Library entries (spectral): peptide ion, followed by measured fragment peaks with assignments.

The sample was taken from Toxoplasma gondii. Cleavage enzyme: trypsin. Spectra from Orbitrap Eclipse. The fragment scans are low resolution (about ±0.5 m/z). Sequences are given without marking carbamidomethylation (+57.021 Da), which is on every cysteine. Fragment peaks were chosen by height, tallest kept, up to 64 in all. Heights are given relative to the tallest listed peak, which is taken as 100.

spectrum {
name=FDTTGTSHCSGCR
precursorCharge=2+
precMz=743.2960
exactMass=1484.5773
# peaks
mz=612.5, ab=100, annotation=y11^2
mz=1021.5, ab=67, annotation=y9
mz=562.0, ab=60, annotation=y10^2
mz=734.6, ab=58, annotation=prec-H2O^2
mz=863.5, ab=57, annotation=y7
mz=776.4, ab=50, annotation=y6
mz=639.3, ab=47, annotation=y5
mz=511.3, ab=45, annotation=y9^2
mz=263.2, ab=43, annotation=b2
mz=892.6, ab=35
mz=1122.6, ab=35, annotation=y10
mz=964.5, ab=33, annotation=y8
mz=725.6, ab=32
mz=670.0, ab=28, annotation=y12^2
mz=603.4, ab=28, annotation=y11-H2O^2
mz=1022.6, ab=28, annotation=y9+i
mz=479.3, ab=25, annotation=y4
mz=864.5, ab=25, annotation=y7+i
mz=120.1, ab=24
mz=594.4, ab=16
mz=660.9, ab=15, annotation=y12-H2O^2
mz=1223.6, ab=15, annotation=y11
mz=175.1, ab=15, annotation=y1
mz=364.2, ab=15, annotation=b3
mz=581.4, ab=14
mz=235.1, ab=14, annotation=a2
mz=432.3, ab=14, annotation=y7^2
mz=217.2, ab=13
mz=388.9, ab=13, annotation=y6^2
mz=640.3, ab=12, annotation=y5+i
mz=595.3, ab=12
mz=483.0, ab=12, annotation=y8^2
mz=552.7, ab=11
mz=1123.6, ab=11, annotation=y10+i
mz=777.4, ab=10, annotation=y6+i
mz=346.2, ab=10, annotation=b3-H2O
mz=703.6, ab=10
mz=447.3, ab=10, annotation=b4-H2O
mz=965.5, ab=10, annotation=y8+i
mz=577.3, ab=8
mz=429.3, ab=8
mz=424.2, ab=8
mz=185.1, ab=8
mz=735.4, ab=8
mz=1224.6, ab=7, annotation=y11+i
mz=795.5, ab=7
mz=605.4, ab=7, annotation=b6-H2O
mz=242.1, ab=7
mz=480.3, ab=7, annotation=y4+i
mz=716.6, ab=7
mz=392.2, ab=7, annotation=y3
mz=674.5, ab=7
mz=1234.7, ab=7
mz=698.4, ab=6
mz=685.7, ab=6
mz=712.5, ab=6
mz=721.6, ab=6
mz=689.1, ab=6
mz=1004.5, ab=6, annotation=y9-NH3
mz=865.6, ab=6
mz=572.4, ab=6
mz=819.4, ab=6, annotation=a8
mz=1003.6, ab=6, annotation=y9-H2O
mz=704.5, ab=6
}
Conf.: very strong

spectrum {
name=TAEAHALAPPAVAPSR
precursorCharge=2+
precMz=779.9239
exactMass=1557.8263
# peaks
mz=794.6, ab=100, annotation=y8
mz=629.4, ab=68, annotation=y13^2
mz=687.9, ab=68
mz=129.1, ab=67
mz=865.7, ab=62, annotation=y9
mz=978.6, ab=59, annotation=y10
mz=847.6, ab=52
mz=776.4, ab=52
mz=1049.8, ab=50, annotation=y11
mz=962.5, ab=43
mz=1075.7, ab=38
mz=1374.7, ab=37
mz=771.5, ab=35
mz=581.3, ab=32, annotation=b6
mz=765.5, ab=30, annotation=b8
mz=762.5, ab=29
mz=795.5, ab=29, annotation=y8+i
mz=1277.8, ab=28
mz=360.1, ab=27
mz=510.3, ab=27, annotation=b5
mz=553.2, ab=27
mz=694.3, ab=26, annotation=b7 or y14^2
mz=773.8, ab=25
mz=867.7, ab=24
mz=698.2, ab=24
mz=747.7, ab=23
mz=482.3, ab=23, annotation=a5
mz=528.3, ab=23
mz=754.2, ab=22
mz=916.7, ab=22
mz=1190.6, ab=22
mz=979.6, ab=21, annotation=y10+i
mz=719.5, ab=19
mz=175.1, ab=19, annotation=y1
mz=763.3, ab=18
mz=594.1, ab=18, annotation=y12^2
mz=729.5, ab=18, annotation=y15^2
mz=529.4, ab=17
mz=748.6, ab=17
mz=848.4, ab=17
mz=242.2, ab=16
mz=761.5, ab=16
mz=664.5, ab=16
mz=830.6, ab=16
mz=766.6, ab=16, annotation=b8+i
mz=110.1, ab=16, annotation=imm(H)
mz=604.4, ab=15
mz=744.4, ab=15
mz=1050.7, ab=15, annotation=y11+i
mz=818.6, ab=15
mz=186.1, ab=14
mz=731.4, ab=14
mz=746.3, ab=14
mz=995.5, ab=14
mz=302.3, ab=14, annotation=b3
mz=300.2, ab=14
mz=371.2, ab=14
mz=605.7, ab=14
mz=130.2, ab=13
mz=617.4, ab=13
mz=385.2, ab=13
mz=759.6, ab=13
mz=996.7, ab=13
mz=611.1, ab=13
}
Conf.: very strong

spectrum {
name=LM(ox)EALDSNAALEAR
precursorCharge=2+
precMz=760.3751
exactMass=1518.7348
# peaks
mz=946.6, ab=100, annotation=y9
mz=1259.8, ab=84, annotation=y12
mz=1059.6, ab=78, annotation=y10
mz=180.1, ab=68
mz=261.1, ab=58, annotation=b2
mz=831.5, ab=57, annotation=y8
mz=1130.8, ab=49, annotation=y11
mz=1260.7, ab=48, annotation=y12+i
mz=1060.7, ab=40, annotation=y10+i
mz=947.6, ab=39, annotation=y9+i
mz=461.3, ab=37, annotation=b4
mz=728.6, ab=37
mz=390.2, ab=36, annotation=b3
mz=348.2, ab=22
mz=1131.7, ab=22, annotation=y11+i
mz=832.5, ab=21, annotation=y8+i
mz=559.4, ab=20, annotation=y5
mz=246.2, ab=19, annotation=y2
mz=630.4, ab=19, annotation=y6
mz=744.5, ab=18, annotation=y7
mz=197.2, ab=17
mz=277.1, ab=17
mz=375.2, ab=14, annotation=y3
mz=488.3, ab=13, annotation=y4
mz=751.7, ab=13, annotation=prec-H2O^2
mz=742.5, ab=12
mz=1241.8, ab=12
mz=175.2, ab=12, annotation=y1
mz=169.2, ab=12
mz=719.6, ab=12
mz=376.2, ab=12
mz=244.2, ab=11, annotation=b2-NH3
mz=326.2, ab=10
mz=574.4, ab=10, annotation=b5
mz=397.2, ab=10
mz=689.4, ab=10, annotation=b6
mz=727.6, ab=10
mz=391.2, ab=8, annotation=b3+i
mz=1242.8, ab=8
mz=754.6, ab=8
mz=546.3, ab=8, annotation=a5
mz=433.2, ab=8, annotation=a4
mz=695.5, ab=8
mz=576.4, ab=8
mz=262.1, ab=7
mz=462.3, ab=7, annotation=b4+i
mz=745.5, ab=7, annotation=y7+i
mz=201.2, ab=7
mz=703.8, ab=7, annotation=y13^2
mz=129.1, ab=6
mz=510.4, ab=6
mz=929.5, ab=6, annotation=y9-NH3
mz=733.5, ab=6
mz=243.2, ab=6, annotation=b2-H2O
mz=716.5, ab=6
mz=671.7, ab=6
mz=560.3, ab=6, annotation=y5+i
mz=631.4, ab=6, annotation=y6+i
mz=750.8, ab=6
mz=181.1, ab=6
mz=743.5, ab=5
mz=259.1, ab=5
mz=429.3, ab=5
mz=686.1, ab=5
}
Conf.: very strong

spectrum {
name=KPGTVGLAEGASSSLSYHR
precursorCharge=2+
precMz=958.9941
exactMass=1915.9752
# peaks
mz=950.3, ab=100, annotation=prec-H2O^2
mz=941.6, ab=80
mz=895.3, ab=78, annotation=y18^2
mz=951.2, ab=65
mz=1064.7, ab=46, annotation=y10
mz=1434.9, ab=42, annotation=y14
mz=1264.8, ab=42, annotation=y12
mz=1435.9, ab=37, annotation=y14+i
mz=830.6, ab=36
mz=175.1, ab=35, annotation=y1
mz=1193.7, ab=33, annotation=y11
mz=1265.7, ab=30, annotation=y12+i
mz=846.8, ab=29
mz=927.2, ab=27
mz=483.4, ab=24, annotation=b5
mz=928.2, ab=22
mz=1065.6, ab=22, annotation=y10+i
mz=1377.8, ab=20, annotation=y13
mz=653.4, ab=19, annotation=b7
mz=1533.9, ab=19, annotation=y15
mz=896.0, ab=19
mz=1693.1, ab=18, annotation=y17+i
mz=853.6, ab=17, annotation=b9
mz=961.4, ab=16
mz=355.2, ab=16
mz=1692.0, ab=16, annotation=y17
mz=384.2, ab=15, annotation=b4
mz=1535.0, ab=15, annotation=y15+i
mz=849.5, ab=15, annotation=y7
mz=929.6, ab=14
mz=747.0, ab=14
mz=256.1, ab=14
mz=654.4, ab=14
mz=839.8, ab=14
mz=918.7, ab=13
mz=129.1, ab=13
mz=578.2, ab=13
mz=712.9, ab=12
mz=886.7, ab=12
mz=744.8, ab=12
mz=1194.7, ab=12, annotation=y11+i
mz=1007.6, ab=12, annotation=y9
mz=337.2, ab=12
mz=725.5, ab=11
mz=936.6, ab=11, annotation=y8
mz=942.6, ab=11
mz=412.2, ab=11
mz=675.4, ab=11, annotation=y5
mz=815.6, ab=10
mz=312.2, ab=10, annotation=y2
mz=696.5, ab=10, annotation=a8
mz=658.3, ab=10
mz=850.5, ab=10, annotation=y7+i
mz=886.0, ab=10
mz=818.1, ab=10, annotation=y16^2
mz=881.5, ab=10
mz=455.3, ab=9
mz=715.6, ab=9
mz=366.3, ab=9, annotation=b4-H2O
mz=831.6, ab=9
mz=706.5, ab=9, annotation=b8-H2O
mz=854.7, ab=9, annotation=b9+i
mz=226.1, ab=9
mz=845.5, ab=9
}
Conf.: very strong